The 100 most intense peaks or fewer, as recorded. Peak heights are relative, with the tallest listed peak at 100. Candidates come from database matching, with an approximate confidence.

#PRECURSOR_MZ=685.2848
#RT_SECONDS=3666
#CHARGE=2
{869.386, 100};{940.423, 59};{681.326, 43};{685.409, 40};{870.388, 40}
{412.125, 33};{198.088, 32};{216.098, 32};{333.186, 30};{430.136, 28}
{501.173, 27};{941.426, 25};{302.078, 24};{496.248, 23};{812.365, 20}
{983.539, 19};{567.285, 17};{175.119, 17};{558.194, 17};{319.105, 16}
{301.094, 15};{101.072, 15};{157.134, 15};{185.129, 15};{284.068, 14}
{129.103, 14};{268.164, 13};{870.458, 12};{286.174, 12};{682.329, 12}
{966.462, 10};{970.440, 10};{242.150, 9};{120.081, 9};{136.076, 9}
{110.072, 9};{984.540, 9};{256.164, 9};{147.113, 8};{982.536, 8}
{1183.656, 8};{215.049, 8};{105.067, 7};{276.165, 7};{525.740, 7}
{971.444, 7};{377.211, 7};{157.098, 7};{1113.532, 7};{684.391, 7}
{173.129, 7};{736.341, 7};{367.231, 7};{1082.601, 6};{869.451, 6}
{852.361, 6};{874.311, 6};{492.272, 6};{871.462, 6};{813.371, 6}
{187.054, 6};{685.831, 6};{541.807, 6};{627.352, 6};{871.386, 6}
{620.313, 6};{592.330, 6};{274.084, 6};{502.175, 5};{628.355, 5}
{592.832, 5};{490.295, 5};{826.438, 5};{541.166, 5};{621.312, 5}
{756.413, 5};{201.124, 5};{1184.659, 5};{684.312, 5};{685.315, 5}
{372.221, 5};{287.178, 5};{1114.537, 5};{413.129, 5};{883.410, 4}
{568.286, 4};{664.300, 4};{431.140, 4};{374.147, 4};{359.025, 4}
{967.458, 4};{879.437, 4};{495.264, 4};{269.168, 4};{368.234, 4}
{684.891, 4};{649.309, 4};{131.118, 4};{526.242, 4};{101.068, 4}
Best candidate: C(pyrocam)ASQAGMNAYGTR (prob. 75%)
Neutral mass: 1368.555 Da
Interpreted peaks: 175.119 (y1), 276.165 (y2), 333.186 (y3), 496.248 (y4), 567.285 (y5), 681.326 (y6), 812.365 (y7), 869.386 (y8), 940.423 (y9), 215.049 (b2), 302.078 (b3), 430.136 (b4), 501.173 (b5), 558.194 (b6), 874.311 (b9), 664.300 (y6-17), 852.361 (y8-17), 525.740 (y10-18(2+)), 284.068 (b3-18), 412.125 (b4-18), 541.166 (b6-17), 187.054 (a2), 274.084 (a3), 198.088 (internal SQ-18), 216.098 (internal SQ), 374.147 (internal AGMN), 101.072 (imm(Q)), 136.076 (imm(Y)), 413.129 (b4-18 M+1), 431.140 (b4 M+1), 502.175 (b5 M+1), 526.242 (y10-18(2+) M+1), 568.286 (y5 M+1), 682.329 (y6 M+1), 813.371 (y7 M+1), 870.388 (y8 M+1), 871.386 (y8 M+2), 941.426 (y9 M+1)

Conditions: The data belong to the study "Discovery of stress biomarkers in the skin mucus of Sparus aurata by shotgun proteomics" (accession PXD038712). Material from Sparus aurata was analysed. Skin mucus diluted, solubilised with DTT/EDTA buffer, cleaned up with a 2D clean-up kit, SP3 preparation, trypsin/LysC digestion; nanoLC C18 (50 cm) on Q Exactive, positive DDA top-10 HCD. Experimental condition: material: skin mucus; treatment: hypoxia. Cleavage enzyme: trypsin. Instrument: Q Exactive.